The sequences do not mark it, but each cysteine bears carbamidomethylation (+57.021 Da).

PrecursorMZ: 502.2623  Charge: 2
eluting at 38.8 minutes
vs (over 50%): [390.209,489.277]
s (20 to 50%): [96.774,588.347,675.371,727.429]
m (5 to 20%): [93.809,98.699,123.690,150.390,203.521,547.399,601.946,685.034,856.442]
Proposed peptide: EAGASVVGTGR, probability 0.90
Calculated mass: 1002.5094 Da
Intensity explained: 56%
Bond coverage: 4 of 10
Protein: Bifunctional malic/malolactic enzyme (ytsJ, O34962)
Protein positions: 298-308
Stretches of unproven order: E1-A4, G8-R11
Assignments: y4 390.209 | y5 489.277 | y6 588.347 | y7 675.371

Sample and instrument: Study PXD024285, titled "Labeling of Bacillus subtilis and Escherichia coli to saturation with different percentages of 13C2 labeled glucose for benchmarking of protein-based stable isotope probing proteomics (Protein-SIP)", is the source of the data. Species in the dataset: Escherichia coli and Bacillus subtilis subsp. subtilis 6051-HGW. Benchmark for protein-based stable isotope probing: Escherichia coli and Bacillus subtilis pure cultures were grown to saturation labeling with glucose in which 0 to 10% was replaced by single-carbon labeled 13C2 glucose (eight levels, triplicate cultures). Proteomes were measured to test algorithms estimating 13C content of peptides. The sample: strain: ATCC 6051; material: cells; medium: Bacillus minimal medium with glucose; treatment: glucose-2-13C labeling; dose: 0% 13C2 glucose (natural abundance). The protease here was trypsin. Precursors were fragmented using HCD; instrument: Q Exactive Plus.